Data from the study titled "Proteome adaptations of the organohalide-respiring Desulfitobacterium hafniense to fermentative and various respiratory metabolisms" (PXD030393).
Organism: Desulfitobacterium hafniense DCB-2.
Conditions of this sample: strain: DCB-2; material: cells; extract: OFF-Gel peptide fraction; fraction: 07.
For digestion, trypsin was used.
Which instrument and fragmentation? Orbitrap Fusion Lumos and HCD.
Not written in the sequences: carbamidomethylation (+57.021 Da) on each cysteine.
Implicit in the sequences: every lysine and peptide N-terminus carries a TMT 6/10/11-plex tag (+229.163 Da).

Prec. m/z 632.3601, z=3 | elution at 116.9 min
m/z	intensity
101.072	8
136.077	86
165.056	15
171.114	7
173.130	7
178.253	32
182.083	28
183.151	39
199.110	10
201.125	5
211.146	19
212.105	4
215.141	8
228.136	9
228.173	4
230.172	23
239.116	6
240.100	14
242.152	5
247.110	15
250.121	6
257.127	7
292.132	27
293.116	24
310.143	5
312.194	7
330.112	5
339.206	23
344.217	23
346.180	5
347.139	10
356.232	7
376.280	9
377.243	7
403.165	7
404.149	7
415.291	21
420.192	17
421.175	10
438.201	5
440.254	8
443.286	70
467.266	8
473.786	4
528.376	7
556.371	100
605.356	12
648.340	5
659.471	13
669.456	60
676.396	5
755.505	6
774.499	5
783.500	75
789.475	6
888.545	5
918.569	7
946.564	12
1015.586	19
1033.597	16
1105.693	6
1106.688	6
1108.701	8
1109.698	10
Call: NVLLNYSITPIQQY - firm
Modifications: only the fixed ones; Share of listed intensity explained: 78%; Bonds covered: 11 of 13; Taxon: Desulfitobacterium hafniense; Observed mass: 1894.058 Da; Cleavage: one end was not made by the enzyme
Explained peaks:
101.07 imm. Q
136.08 imm. Y
171.11 TP-CO internal
173.13 SI-CO internal
182.08 y1
183.15 PI-CO internal
199.11 TP internal
201.13 SI internal
211.15 PI internal
215.14 IT internal
228.14 LN internal
230.17 tag ion
242.15 IQ internal
257.13 QQ internal
292.13 y2-H2O
293.12 y2-NH3
310.14 y2
312.19 ITP internal
339.21 PIQ internal
344.22 b1
415.29 a2
420.19 y3-H2O
421.18 y3-NH3
438.20 y3
440.25 TPIQ internal
443.29 b2
467.27 PIQQ internal
528.38 a3
556.37 b3
648.34 y5
669.46 b4
755.51 a5
783.50 b5
918.57 a6
946.56 b6
1015.59 b7-H2O
1033.60 b7